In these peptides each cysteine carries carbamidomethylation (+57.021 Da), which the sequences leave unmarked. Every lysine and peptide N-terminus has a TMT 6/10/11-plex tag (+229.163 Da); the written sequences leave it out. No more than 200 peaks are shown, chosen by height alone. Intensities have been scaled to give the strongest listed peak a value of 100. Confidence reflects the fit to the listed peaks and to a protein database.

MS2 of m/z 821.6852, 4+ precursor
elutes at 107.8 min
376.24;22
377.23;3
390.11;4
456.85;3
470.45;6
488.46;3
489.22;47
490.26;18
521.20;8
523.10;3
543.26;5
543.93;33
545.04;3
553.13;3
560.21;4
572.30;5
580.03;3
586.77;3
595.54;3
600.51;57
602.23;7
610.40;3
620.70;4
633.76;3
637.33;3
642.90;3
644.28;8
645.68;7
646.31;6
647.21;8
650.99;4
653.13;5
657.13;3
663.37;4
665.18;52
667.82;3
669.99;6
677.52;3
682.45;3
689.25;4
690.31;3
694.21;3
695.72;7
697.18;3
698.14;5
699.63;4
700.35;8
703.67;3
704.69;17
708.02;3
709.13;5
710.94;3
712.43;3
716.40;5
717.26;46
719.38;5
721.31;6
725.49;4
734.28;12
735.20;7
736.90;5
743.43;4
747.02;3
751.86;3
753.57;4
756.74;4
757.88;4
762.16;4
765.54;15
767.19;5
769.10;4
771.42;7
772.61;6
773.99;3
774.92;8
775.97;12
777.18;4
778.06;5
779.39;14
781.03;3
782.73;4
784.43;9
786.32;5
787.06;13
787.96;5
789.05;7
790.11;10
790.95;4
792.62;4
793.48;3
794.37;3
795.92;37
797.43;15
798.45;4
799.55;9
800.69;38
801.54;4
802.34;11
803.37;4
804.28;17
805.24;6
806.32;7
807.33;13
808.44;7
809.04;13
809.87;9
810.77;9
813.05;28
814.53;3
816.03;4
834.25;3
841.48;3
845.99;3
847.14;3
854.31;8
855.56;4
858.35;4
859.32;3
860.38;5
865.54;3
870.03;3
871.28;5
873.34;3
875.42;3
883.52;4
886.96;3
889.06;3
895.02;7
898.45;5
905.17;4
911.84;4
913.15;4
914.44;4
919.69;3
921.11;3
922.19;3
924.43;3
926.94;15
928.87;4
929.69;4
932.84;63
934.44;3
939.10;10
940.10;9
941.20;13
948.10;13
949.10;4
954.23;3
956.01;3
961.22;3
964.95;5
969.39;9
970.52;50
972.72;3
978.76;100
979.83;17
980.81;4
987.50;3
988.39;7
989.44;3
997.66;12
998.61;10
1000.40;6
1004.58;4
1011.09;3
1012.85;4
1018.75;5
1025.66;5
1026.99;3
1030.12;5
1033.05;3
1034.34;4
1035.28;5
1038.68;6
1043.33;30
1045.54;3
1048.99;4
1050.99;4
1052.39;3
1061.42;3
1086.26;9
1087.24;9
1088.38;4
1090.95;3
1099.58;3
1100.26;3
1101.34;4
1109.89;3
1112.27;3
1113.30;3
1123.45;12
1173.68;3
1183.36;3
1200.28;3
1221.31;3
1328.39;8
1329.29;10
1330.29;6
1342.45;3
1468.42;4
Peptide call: CVASEYFLEPEINLVTENTENILK (0.99)
Modified residues: only the fixed ones
Theoretical neutral mass: 3282.7099 Da
Bond coverage: 11 of 23
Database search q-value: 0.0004
Protein: Voltage-dependent calcium channel gamma-7 subunit (Cacng7, P62956)
Organism: Mus musculus
Order not shown by the fragments: V2-A3, E5-F7, P10-I12, N13-L14, T16-E20, N21-L23
Explained peaks: y15^2+ 978.76, b8^2+ 600.51, y2 or b2 489.22, b7^2+ 543.93, y16^2+ 1043.33, y1 376.24, y12^2+ 809.04, b14^2+ 948.10, b15^2+ 997.66, b14-18^2+ 939.10, b4 647.21, y4 716.40, b3 560.21, b1 390.11, y1 13C 377.23

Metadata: Species sampled: Mus musculus. Proteins were subjected to digestion with trypsin. Precursors were fragmented using CID. Expect fragment mass errors of up to 0.5 m/z.